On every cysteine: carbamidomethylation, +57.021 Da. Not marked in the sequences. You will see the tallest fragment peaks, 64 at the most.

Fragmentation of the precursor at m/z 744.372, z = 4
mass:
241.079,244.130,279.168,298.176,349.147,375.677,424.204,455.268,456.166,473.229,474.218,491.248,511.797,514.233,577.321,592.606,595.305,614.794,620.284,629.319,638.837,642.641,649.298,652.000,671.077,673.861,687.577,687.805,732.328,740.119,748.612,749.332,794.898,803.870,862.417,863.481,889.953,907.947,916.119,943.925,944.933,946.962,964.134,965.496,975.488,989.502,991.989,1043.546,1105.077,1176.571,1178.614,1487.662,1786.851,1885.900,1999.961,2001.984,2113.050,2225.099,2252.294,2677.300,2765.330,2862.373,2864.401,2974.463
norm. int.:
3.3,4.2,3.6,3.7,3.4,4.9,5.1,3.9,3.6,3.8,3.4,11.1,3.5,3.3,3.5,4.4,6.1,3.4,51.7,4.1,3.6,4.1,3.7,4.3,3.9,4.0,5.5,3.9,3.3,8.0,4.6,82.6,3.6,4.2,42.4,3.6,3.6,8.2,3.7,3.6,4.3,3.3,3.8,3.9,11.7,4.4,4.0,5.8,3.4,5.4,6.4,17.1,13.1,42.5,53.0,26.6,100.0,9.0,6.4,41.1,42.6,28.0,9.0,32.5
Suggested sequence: LPSPLDKEGIEGIHPDDADLLEEDQTK [probable]
Modifications: none
Molecular formula: C128H204N32O49
Monoisotopic mass: 2973.4455 Da
Explained intensity: 56%
Bonds covered: 7 of 26
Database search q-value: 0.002
Protein match: Elongation factor G (fusA, A0A1M5L9A9)
Protein positions: 291-317
Organism: Flavobacterium johnsoniae
Observed mass: 2973.459 Da
Order not shown by the fragments: L1-S3, P4-D6, K7-D19, D24-K27
Annotation: 2113.050 (b20), 749.332 (y6), 1999.961 (b19), 620.284 (y5), 862.417 (y7), 2677.300 (y24), 2974.463 (precursor), 975.488 (y8), 491.248 (y4), 740.119 (precursor-NH3^4), 1176.571 (y21^2), 244.130 (internal DK), 687.805 (y12-NH3^2), 473.229 (y4-H2O), 298.176 (b3), 474.218 (y4-NH3)

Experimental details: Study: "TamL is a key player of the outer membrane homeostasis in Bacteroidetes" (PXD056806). In terms of species, the sample is from Flavobacterium johnsoniae. Recorded for this sample: medium: CYE medium. Digestion of the proteins employed trypsin. Instrument | timsTOF Pro.